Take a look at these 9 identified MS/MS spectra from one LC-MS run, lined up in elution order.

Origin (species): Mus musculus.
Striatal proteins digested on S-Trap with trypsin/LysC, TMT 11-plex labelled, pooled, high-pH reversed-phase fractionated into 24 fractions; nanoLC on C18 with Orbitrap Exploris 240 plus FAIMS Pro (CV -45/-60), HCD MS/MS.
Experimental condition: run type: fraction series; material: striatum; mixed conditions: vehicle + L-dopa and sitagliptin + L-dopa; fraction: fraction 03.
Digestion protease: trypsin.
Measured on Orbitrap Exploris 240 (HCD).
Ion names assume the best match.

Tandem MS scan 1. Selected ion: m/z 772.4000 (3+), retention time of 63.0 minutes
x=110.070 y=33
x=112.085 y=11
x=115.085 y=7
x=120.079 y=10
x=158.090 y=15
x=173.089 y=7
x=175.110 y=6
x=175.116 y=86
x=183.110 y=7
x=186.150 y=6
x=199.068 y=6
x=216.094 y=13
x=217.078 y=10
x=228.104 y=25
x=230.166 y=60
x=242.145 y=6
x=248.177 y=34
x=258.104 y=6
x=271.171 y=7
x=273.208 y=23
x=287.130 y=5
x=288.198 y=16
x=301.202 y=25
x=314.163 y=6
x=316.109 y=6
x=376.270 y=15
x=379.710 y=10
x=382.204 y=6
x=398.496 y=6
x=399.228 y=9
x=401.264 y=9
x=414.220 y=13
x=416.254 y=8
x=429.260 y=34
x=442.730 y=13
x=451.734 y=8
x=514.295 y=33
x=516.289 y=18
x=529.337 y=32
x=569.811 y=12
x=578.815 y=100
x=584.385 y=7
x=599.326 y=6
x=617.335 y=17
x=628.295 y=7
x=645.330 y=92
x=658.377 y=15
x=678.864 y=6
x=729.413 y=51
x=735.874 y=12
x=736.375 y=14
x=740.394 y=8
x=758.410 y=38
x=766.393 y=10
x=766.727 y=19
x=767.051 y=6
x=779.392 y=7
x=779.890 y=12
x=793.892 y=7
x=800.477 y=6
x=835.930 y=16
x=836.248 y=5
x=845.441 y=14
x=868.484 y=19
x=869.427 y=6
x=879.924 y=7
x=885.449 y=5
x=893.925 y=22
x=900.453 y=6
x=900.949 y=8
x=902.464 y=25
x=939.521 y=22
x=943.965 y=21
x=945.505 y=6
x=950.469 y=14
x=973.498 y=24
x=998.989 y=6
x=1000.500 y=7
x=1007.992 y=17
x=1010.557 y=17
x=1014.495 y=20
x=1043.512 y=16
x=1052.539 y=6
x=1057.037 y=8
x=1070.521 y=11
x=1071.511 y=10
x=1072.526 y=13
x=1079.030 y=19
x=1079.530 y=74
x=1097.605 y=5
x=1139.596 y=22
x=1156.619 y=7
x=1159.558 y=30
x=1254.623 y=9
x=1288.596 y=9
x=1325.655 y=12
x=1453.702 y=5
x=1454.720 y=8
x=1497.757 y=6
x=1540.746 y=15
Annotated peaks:
175.116,y1 +R
288.198,y2 +I
416.254,y3 +Q
529.337,y4 +I
658.377,y5 +E
729.413,y6 +A
514.295,y9^2 +AAR
1156.619,y10 +E
578.815,y10^2
735.874,y14^2
779.392,y15^2 +S
835.930,y16^2 +L
900.453,y17^2 +E
943.965,y18^2 +S
1007.992,y19^2 +Q
301.202,b1 +[TMT6plex]-A
429.260,b2 +Q
516.289,b3 +S
645.330,b4 +E
758.410,b5 +L
845.441,b6 +S
902.464,b7 +G
973.498,b8 +A
1159.558,b10 +AD
1288.596,b11 +E
793.892,b14^2 +AAR
893.925,b16^2 +AE
950.469,b17^2 +I
1014.495,b18^2 +Q
158.090,y1-17
271.171,y2-17
399.228,y3-17
868.484,y7-17
939.521,y8-17
1010.557,y9-17
1139.596,y10-17
569.811,y10-18^2
1254.623,y11-17
1325.655,y12-17
1453.702,y14-17
1540.746,y15-17
998.989,y19-18^2
740.394,b5-18
273.208,a1
401.264,a2
617.335,a4
945.505,a8
766.393,prec-18^3
766.727,prec-17^3
199.068,internal-SE-18
216.094,internal-QS
217.078,internal-SE
242.145,internal-IQ
258.104,internal-AAD
287.130,internal-SGAA
316.109,internal-ADE
112.085,R-17 immonium
230.166,intact tag
736.375,y14^2 13C
779.890,y15^2 13C
900.949,y17^2 13C
Peptide candidates: {"[TMT6plex]-AQSELSGAADEAARAEIQIR": "firm, 99%"}
Modifications: a TMT 6/10/11-plex tag on the N-terminus; Matched intensity: 73%; Cleavages seen: 16 of 19; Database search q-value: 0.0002; Organism: Mus musculus

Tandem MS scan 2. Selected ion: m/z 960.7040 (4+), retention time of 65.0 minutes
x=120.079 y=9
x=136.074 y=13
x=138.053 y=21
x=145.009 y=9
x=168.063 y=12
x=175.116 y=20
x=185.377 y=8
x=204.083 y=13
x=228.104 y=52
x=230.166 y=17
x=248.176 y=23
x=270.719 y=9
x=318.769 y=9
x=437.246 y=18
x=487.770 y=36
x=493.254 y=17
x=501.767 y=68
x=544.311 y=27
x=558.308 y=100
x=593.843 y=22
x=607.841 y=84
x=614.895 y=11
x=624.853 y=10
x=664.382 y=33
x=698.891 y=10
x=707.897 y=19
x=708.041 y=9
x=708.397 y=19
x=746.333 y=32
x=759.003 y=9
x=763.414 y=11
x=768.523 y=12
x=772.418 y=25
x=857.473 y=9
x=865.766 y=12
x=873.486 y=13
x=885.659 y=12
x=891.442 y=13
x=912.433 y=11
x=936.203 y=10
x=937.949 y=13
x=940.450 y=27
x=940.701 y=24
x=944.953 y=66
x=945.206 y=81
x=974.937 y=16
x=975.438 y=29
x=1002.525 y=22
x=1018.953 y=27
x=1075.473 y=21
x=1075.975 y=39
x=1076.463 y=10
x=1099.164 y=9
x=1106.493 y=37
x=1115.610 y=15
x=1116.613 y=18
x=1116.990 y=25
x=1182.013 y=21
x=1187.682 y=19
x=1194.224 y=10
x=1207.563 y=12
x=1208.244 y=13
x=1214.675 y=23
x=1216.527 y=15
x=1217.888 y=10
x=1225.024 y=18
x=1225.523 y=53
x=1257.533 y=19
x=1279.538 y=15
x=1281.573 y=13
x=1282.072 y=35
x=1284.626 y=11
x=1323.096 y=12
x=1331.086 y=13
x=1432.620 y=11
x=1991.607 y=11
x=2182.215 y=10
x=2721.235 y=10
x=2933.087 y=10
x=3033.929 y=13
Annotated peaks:
175.116,y1 +R
746.333,y6
1106.493,y10
974.937,y18^2
1075.473,y20^2 +NS
873.486,b6
437.246,b6^2
1002.525,b7 +E
501.767,b7^2
1115.610,b8 +L
558.308,b8^2
1214.675,b9 +V
607.841,b9^2
664.382,b10^2 +L
707.897,b11^2 +S
772.418,b12^2 +E
493.254,b7-17^2
698.891,b11-18^2
763.414,b12-18^2
937.949,b15-17^2
120.079,F immonium
136.074,Y immonium
230.166,intact tag
708.397,b11^2 13C
975.438,y18^2 13C
1075.975,y20^2 13C
1116.613,b8 13C
Peptide candidates: {"[TMT6plex]-SRTGLEELVLSEM[Oxidation]NSPSRTQTGDSSSVSSFSYR": "good, 90%"}
Modifications: a TMT 6/10/11-plex tag on the N-terminus and oxidation on M13; Matched intensity: 43%; Cleavages seen: 12 of 32; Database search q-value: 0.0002; Organism: Mus musculus

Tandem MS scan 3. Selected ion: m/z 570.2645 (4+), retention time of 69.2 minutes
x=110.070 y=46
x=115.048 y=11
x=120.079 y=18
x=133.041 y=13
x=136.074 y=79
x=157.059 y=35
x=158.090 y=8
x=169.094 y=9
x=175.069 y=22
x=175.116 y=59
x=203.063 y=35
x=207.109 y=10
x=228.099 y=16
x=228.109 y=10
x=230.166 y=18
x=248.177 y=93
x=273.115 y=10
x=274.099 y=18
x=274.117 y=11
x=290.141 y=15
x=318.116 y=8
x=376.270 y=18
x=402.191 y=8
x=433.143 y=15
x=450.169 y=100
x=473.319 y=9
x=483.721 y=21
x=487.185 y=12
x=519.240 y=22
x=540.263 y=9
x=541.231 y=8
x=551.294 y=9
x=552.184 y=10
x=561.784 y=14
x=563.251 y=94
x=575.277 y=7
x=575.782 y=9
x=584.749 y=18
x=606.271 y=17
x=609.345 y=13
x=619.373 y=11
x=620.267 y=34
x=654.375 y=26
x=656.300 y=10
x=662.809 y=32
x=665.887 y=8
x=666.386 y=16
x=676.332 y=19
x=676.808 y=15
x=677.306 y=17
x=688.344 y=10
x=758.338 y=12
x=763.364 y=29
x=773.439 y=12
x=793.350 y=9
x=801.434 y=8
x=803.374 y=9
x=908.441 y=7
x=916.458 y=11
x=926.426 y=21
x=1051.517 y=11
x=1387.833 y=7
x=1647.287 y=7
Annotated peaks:
175.116,y1 +R
290.141,y2 +D
450.169,y3 +C[Carbamidomethyl]
563.251,y4 +L
676.332,y5 +L
763.364,y6 +S
926.426,y7 +Y
541.231,b7^2
584.749,b8^2 +S
620.267,b9^2 +A
676.808,b10^2 +I
758.338,b11^2 +Y
158.090,y1-17
273.115,y2-17
433.143,y3-17
274.117,internal-LC[Carbamidomethyl]
487.185,internal-AYDH
110.070,H immonium
133.041,C(cam) immonium
136.074,Y immonium
230.166,intact tag
677.306,b10^2 13C
Peptide candidates: {"[TMT6plex]-SDAYDHYSAIYSLLC[Carbamidomethyl]DR": "firm, 98%"}
Modifications: a TMT 6/10/11-plex tag on the N-terminus and carbamidomethylation on C15; Matched intensity: 50%; Cleavages seen: 10 of 16; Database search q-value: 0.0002; Organism: Mus musculus

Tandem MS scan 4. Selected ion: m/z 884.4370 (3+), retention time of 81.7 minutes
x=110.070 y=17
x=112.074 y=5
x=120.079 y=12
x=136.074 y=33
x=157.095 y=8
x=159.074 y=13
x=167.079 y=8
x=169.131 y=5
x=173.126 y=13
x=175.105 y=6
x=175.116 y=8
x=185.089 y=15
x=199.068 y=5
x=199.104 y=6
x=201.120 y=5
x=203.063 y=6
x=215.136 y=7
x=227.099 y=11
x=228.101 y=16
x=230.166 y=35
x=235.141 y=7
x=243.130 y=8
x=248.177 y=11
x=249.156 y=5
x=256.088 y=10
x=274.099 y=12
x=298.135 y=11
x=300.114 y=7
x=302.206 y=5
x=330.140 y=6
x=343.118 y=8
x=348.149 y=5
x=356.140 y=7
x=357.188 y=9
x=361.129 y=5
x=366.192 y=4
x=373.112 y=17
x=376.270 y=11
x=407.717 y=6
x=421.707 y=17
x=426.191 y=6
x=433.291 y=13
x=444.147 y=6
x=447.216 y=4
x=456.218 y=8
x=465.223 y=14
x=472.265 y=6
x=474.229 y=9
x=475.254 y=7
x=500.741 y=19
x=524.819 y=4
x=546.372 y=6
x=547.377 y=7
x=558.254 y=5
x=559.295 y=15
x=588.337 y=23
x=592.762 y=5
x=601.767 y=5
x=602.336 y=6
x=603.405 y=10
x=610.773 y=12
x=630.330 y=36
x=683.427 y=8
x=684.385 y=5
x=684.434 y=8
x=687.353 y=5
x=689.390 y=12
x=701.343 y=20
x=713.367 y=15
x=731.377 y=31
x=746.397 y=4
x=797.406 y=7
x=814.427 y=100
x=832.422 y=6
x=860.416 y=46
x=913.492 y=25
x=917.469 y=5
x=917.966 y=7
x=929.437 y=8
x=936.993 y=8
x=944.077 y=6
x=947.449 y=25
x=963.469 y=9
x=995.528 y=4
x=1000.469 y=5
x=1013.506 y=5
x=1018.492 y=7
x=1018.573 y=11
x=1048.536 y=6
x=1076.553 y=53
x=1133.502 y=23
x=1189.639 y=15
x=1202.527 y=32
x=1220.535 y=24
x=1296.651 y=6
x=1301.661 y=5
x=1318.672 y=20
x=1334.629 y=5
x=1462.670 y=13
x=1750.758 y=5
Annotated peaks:
588.337,y5
814.427,y7 +PE
407.717,y7^2
913.492,y8 +V
1076.553,y9 +Y
1189.639,y10 +I
1318.672,y11 +E
472.265,b2 +[TMT6plex]-QN
559.295,b3 +S
630.330,b4 +A
731.377,b5 +T
860.416,b6 +E
947.449,b7 +S
1018.492,b8 +A
1133.502,b9 +D
1220.535,b10 +S
1462.670,b12 +IE
797.406,y7-17
1301.661,y11-17
713.367,b5-18
929.437,b7-18
1000.469,b8-18
1202.527,b10-18
602.336,a4
832.422,a6
159.074,internal-SA
173.126,internal-SI-28
199.104,internal-PE-28
201.120,internal-SI
203.063,internal-DS
215.136,internal-IE-28
227.099,internal-PE
243.130,internal-IE
256.088,internal-SAD-18
274.099,internal-SAD
298.135,internal-PEA
361.129,internal-SADS
426.191,internal-PEAQ
136.074,Y immonium
230.166,intact tag
Peptide candidates: {"[TMT6plex]-QNSATESADSIEIYVPEAQTRL": "firm, 99%"}
Modifications: a TMT 6/10/11-plex tag on the N-terminus; Matched intensity: 59%; Cleavages seen: 15 of 21; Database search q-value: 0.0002; Organism: Mus musculus

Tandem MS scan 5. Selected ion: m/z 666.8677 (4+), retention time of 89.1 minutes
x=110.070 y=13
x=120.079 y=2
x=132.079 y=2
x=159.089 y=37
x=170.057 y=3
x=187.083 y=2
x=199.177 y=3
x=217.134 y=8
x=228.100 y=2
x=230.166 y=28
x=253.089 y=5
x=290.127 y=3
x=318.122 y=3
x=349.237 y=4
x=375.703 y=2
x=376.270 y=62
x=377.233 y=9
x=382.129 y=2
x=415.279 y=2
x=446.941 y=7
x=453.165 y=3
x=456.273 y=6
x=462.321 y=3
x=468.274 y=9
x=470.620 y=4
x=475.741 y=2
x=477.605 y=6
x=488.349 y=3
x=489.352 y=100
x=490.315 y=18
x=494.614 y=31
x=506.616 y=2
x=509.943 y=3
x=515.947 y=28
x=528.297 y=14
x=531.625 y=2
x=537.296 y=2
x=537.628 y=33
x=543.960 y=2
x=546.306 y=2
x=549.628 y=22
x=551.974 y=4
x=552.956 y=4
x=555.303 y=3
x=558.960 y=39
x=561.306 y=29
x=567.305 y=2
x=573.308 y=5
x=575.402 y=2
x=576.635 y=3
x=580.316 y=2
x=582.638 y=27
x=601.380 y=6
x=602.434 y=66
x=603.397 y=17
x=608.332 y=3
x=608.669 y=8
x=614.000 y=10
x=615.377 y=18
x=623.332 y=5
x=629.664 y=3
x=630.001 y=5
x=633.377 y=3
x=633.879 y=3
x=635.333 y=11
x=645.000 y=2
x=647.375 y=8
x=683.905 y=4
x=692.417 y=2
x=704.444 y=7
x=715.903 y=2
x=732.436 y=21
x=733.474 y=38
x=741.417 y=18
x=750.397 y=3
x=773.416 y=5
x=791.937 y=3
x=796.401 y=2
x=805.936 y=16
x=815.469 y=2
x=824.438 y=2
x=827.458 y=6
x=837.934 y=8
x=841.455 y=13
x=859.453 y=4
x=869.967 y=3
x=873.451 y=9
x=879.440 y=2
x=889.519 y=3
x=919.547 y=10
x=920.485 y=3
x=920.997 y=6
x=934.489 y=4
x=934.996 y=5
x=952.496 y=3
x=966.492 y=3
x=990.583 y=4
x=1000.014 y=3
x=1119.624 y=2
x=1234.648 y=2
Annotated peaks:
376.270,y1 +K[TMT6plex]
489.352,y2 +L
602.434,y3 +I
733.474,y4 +M
919.547,y5 +W
990.583,y6 +A
1119.624,y7 +E
1234.648,y8 +D
377.233,b1 +[TMT6plex]-F
490.315,b2 +L
603.397,b3 +L
732.436,b4 +E
647.375,b7^2 +M[Oxidation]GK[TMT6plex]
715.903,b8^2 +H
477.605,b8^3
773.416,b9^2 +D
515.947,b9^3
837.934,b10^2 +E
558.960,b10^3
873.451,b11^2 +A
582.638,b11^3
966.492,b12^2 +W
815.469,b5-64
349.237,a1
462.321,a2
575.402,a3
704.444,a4
253.089,internal-HD
290.127,internal-WM-28
318.122,internal-WM
382.129,internal-HDE
415.279,internal-GK[TMT6plex]
453.165,internal-HDEA
110.070,H immonium
120.079,F immonium
159.089,W immonium
230.166,intact tag
Peptide candidates: {"[TMT6plex]-FLLEM[Oxidation]GK[TMT6plex]HDEAWMILK[TMT6plex]": "firm, 99%"}
Modifications: a TMT 6/10/11-plex tag on the N-terminus, oxidation on M5, a TMT 6/10/11-plex tag on K7 and a TMT 6/10/11-plex tag on K16; Matched intensity: 60%; Cleavages seen: 13 of 15; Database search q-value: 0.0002; Organism: Mus musculus

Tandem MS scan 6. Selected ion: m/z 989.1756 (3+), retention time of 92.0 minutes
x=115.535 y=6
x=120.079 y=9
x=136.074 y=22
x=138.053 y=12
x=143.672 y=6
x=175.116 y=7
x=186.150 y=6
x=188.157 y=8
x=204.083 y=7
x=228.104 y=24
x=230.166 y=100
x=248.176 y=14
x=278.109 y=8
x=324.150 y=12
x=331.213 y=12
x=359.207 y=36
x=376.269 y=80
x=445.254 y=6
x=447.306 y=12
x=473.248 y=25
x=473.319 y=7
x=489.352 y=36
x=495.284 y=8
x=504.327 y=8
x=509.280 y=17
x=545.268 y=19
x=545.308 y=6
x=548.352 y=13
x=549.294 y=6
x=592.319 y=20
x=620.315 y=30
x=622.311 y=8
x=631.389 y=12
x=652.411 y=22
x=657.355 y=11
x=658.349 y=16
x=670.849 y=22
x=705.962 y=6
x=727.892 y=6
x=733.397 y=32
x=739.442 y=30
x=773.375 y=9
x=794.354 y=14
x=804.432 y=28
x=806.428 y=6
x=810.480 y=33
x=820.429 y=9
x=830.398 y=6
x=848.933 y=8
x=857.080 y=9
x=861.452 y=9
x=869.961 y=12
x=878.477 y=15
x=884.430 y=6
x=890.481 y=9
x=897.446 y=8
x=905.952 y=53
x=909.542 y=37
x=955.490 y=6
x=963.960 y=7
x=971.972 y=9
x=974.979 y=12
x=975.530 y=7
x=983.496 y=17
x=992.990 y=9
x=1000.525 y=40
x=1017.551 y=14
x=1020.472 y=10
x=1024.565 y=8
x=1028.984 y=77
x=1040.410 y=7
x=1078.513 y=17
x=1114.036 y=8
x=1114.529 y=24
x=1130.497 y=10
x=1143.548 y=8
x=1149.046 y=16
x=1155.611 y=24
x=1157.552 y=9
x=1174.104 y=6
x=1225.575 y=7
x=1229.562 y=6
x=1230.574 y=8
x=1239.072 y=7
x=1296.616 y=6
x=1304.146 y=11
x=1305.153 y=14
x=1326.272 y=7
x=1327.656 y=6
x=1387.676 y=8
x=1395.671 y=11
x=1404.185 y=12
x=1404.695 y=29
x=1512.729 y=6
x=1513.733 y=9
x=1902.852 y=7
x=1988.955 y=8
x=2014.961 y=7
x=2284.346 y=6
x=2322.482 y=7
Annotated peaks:
376.269,y1 +K[TMT6plex]
489.352,y2 +L
652.411,y3 +Y
739.442,y4 +S
810.480,y5 +A
909.542,y6 +V
1024.565,y7 +D
1155.611,y8 +M
1327.656,y10 +GD
1512.729,y12 +GQ
974.979,y16^2
1304.146,y22^2
359.207,b1 +[TMT6plex]-E
473.248,b2 +N
620.315,b3 +F
733.397,b4 +L
804.432,b5 +A
861.452,b6 +G
1017.551,b7 +R
509.280,b7^2
670.849,b10^2 +PPE
905.952,b15^2
1028.984,b17^2 +MD
1078.513,b18^2 +V
1114.036,b19^2 +A
1157.552,b20^2 +S
1239.072,b21^2 +Y
1000.525,b7-17
549.294,b8-17^2
897.446,b15-17^2
1020.472,b17-17^2
1149.046,b20-17^2
1230.574,b21-17^2
331.213,a1
445.254,a2
592.319,a3
983.496,prec-17^3
324.150,internal-PPE
622.311,internal-PPELGQ
120.079,F immonium
136.074,Y immonium
230.166,intact tag
1513.733,y12 13C
Peptide candidates: {"[TMT6plex]-ENFLAGRPPELGQGDMDVASYLK[TMT6plex]": "firm, 99%"}
Modifications: a TMT 6/10/11-plex tag on the N-terminus and a TMT 6/10/11-plex tag on K23; Matched intensity: 64%; Cleavages seen: 18 of 22; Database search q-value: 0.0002

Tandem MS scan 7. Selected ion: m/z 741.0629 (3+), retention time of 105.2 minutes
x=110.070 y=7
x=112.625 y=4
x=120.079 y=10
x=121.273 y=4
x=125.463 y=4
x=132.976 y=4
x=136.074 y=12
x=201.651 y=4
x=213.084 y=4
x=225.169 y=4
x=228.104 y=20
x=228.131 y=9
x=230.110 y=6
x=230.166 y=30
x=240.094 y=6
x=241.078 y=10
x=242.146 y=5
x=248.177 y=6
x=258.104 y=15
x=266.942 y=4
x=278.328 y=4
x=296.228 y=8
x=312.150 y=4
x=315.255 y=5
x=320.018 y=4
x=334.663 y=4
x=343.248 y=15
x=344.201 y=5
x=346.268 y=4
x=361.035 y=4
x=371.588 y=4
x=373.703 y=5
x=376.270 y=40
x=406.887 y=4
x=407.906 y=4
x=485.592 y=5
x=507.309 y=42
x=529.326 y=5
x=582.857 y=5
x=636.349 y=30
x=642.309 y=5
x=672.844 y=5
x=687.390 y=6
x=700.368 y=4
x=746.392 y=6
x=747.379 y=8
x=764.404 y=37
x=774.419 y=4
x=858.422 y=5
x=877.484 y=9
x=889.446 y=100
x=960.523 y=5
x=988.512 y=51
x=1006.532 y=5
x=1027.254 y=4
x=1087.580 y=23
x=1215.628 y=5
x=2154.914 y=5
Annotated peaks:
376.270,y1 +K[TMT6plex]
507.309,y2 +M
636.349,y3 +E
764.404,y4 +Q
877.484,y5 +I
1006.532,y6 +E
343.248,b1 +[TMT6plex]-L
529.326,b2 +W
687.390,b4 +GT
774.419,b5 +S
889.446,b6 +D
988.512,b7 +V
1087.580,b8 +V
1215.628,b9 +Q
746.392,y4-18
747.379,y4-17
373.703,y4-18^2
315.255,a1
960.523,a7
228.131,internal-VQ
230.110,internal-QE-28
240.094,internal-QE-18
242.146,internal-IQ
258.104,internal-QE
230.166,intact tag
Peptide candidates: {"[TMT6plex]-LWGTSDVVQEIQEMK[TMT6plex]": "firm, 99%"}
Modifications: a TMT 6/10/11-plex tag on the N-terminus and a TMT 6/10/11-plex tag on K15; Matched intensity: 72%; Cleavages seen: 13 of 14; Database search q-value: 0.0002; Organism: Mus musculus

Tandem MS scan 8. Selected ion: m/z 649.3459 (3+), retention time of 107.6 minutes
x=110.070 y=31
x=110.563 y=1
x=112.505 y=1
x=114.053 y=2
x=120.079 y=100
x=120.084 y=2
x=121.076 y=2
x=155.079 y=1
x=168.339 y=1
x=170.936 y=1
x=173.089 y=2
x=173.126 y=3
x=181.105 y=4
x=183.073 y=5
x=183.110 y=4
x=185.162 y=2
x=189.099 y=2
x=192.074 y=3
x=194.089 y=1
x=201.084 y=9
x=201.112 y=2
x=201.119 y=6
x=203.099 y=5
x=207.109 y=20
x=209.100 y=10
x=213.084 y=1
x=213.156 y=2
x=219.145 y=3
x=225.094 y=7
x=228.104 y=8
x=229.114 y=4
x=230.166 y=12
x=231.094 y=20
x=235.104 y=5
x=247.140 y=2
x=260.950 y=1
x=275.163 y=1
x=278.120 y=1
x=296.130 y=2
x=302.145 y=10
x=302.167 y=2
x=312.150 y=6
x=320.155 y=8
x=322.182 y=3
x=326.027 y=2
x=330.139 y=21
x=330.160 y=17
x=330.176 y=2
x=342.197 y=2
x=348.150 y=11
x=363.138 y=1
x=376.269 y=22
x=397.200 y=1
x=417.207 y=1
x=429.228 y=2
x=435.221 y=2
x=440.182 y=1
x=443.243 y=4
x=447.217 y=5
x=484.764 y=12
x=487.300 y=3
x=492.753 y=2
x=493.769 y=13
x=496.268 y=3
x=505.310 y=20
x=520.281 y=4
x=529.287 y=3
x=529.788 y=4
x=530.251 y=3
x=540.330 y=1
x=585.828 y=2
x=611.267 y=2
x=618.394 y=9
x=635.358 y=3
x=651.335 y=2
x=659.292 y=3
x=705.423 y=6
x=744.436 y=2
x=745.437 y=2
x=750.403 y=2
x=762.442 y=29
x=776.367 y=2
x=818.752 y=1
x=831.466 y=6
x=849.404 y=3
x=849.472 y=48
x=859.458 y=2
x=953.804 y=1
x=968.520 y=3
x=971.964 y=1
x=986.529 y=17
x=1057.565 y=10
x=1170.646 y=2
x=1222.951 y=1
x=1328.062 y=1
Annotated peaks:
376.269,y1 +K[TMT6plex]
505.310,y2 +E
618.394,y3 +L
705.423,y4 +S
762.442,y5 +G
849.472,y6 +S
986.529,y7 +H
493.769,y7^2
1057.565,y8 +A
529.287,y8^2
1170.646,y9 +L
585.828,y9^2
635.358,y10^2 +V
750.403,y12^2 +TE
114.053,b1 +[Acetyl]-A
201.084,b2 +S
348.150,b3 +F
447.217,b4 +V
776.367,b7 +TEV
487.300,y2-18
744.436,y5-18
831.466,y6-18
968.520,y7-18
484.764,y7-18^2
520.281,y8-18^2
183.073,b2-18
330.139,b3-18
530.251,b5-18
659.292,b6-18
173.089,a2
320.155,a3
173.126,internal-VT-28
181.105,internal-AH-28
183.110,internal-VT-18
185.162,internal-VL-28
201.119,internal-VT
203.099,internal-TE-28
207.109,internal-SF-28
209.100,internal-AH
213.084,internal-TE-18
213.156,internal-VL
219.145,internal-FV-28
225.094,internal-HS
229.114,internal-EV
231.094,internal-TE
235.104,internal-SF
247.140,internal-FV
278.120,internal-AHS-18
296.130,internal-AHS
312.150,internal-VTE-18
322.182,internal-LAH
330.160,internal-VTE
342.197,internal-EVL
429.228,internal-VTEV
443.243,internal-TEVL
110.070,H immonium
120.079,F immonium
230.166,intact tag
529.788,y8^2 13C
Peptide candidates: {"[Acetyl]-ASFVTEVLAHSGSLEK[TMT6plex]": "firm, 99%"}
Modifications: acetylation on the N-terminus and a TMT 6/10/11-plex tag on K16; Matched intensity: 88%; Cleavages seen: 14 of 15; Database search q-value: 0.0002; Organism: Mus musculus

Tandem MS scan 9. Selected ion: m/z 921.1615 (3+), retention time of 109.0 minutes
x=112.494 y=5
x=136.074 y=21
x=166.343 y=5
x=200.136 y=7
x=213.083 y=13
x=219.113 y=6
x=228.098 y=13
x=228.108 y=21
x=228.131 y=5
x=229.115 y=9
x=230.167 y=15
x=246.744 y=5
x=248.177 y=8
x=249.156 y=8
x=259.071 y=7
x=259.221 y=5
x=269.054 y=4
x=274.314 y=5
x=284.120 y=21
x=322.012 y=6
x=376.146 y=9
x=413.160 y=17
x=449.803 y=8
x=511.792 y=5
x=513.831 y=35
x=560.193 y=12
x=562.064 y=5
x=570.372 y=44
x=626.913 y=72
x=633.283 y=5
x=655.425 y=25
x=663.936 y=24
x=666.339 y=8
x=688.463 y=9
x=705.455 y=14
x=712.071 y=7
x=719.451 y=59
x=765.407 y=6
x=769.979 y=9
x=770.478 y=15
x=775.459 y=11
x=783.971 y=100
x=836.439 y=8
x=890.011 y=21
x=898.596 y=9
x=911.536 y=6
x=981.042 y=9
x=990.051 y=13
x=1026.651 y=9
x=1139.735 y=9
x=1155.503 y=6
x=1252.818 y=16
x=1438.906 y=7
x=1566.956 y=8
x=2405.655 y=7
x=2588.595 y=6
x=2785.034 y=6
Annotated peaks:
688.463,b2 +[TMT6plex]-K[TMT6plex]T
898.596,b4 +PI
449.803,b4^2
1026.651,b5 +Q
513.831,b5^2
1139.735,b6 +I
570.372,b6^2
1252.818,b7 +L
626.913,b7^2
655.425,b8^2 +G
719.451,b9^2 +Q
783.971,b10^2 +E
890.011,b12^2 +PD
990.051,b14^2 +AE
775.459,b10-17^2
981.042,b14-18^2
213.083,internal-PD
229.115,internal-VE
284.120,internal-PDA
376.146,internal-EM[Oxidation]V
413.160,internal-EPDA
560.193,internal-PDAEM[Oxidation]
136.074,Y immonium
230.167,intact tag
Peptide candidates: {"[TMT6plex]-K[TMT6plex]TPIQILGQEPDAEM[Oxidation]VEYLI": "firm, 99%"}
Modifications: a TMT 6/10/11-plex tag on the N-terminus, a TMT 6/10/11-plex tag on K1 and oxidation on M15; Matched intensity: 68%; Cleavages seen: 10 of 19; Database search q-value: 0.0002; Organism: Mus musculus